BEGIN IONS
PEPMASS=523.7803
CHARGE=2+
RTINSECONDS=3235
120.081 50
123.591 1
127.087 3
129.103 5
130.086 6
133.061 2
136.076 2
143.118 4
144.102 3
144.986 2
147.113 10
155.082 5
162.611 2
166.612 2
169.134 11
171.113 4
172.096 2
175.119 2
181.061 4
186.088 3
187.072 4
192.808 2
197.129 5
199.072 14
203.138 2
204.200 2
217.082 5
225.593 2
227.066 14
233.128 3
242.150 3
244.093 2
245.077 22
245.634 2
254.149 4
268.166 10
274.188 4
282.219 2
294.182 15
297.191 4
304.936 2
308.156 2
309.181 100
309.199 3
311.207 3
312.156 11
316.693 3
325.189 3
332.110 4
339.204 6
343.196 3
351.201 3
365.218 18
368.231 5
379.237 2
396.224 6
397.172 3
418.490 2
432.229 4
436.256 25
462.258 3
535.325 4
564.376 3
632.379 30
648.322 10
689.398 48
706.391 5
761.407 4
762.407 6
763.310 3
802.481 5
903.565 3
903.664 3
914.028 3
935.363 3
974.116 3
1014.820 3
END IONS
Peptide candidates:
  EDIGPVAAFK | 99%
Mods: none
Formula: C48H75N11O15
Theoretical neutral mass: 1045.5444 Da
Error: +1.6 ppm
Matched intensity: 54%
Cleavages seen: 8 of 9
From protein: Propionyl-CoA synthetase (prpE, A0A2K8U1W4)
Observed mass: 1045.546 Da
Residues whose order the peaks leave open: E1-D2
Fragment matches: 120.081: Imm-F | 127.087: int(GP-CO) | 129.103: y1-H2O | 130.086: y1-NH3 | 143.118: int(IG-CO) | 147.113: y1 | 155.082: int(GP) | 169.134: int(PV-CO) | 171.113: int(IG) | 197.129: int(PV) | 217.082: a2 | 227.066: b2-H2O | 242.150: int(VAA) | 245.077: b2 | 254.149: int(GPV) | 268.166: y5 2+ | 294.182: y2 | 316.693: y6 2+ | 325.189: int(GPVA) | 339.204: int(PVAA) | 365.218: y3 | 397.172: b4-H2O | 436.256: y4 | 535.325: y5 | 632.379: y6 | 689.398: y7 | 802.481: y8

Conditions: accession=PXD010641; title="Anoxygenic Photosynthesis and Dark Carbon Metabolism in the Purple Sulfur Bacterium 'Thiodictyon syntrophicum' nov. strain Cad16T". The sample was prepared from Candidatus Thiodictyon syntrophicum str. Cad16. Conditions of this sample: strain: Cad16T; genome: GCA_002813775.1; material: cells from in situ dialysis bag culture; medium: autotrophic Pfennig's medium II; setting: Lake Cadagno chemocline, in situ. Enzyme used for proteolysis: trypsin. Acquisition details: instrument Q Exactive, fragmentation HCD.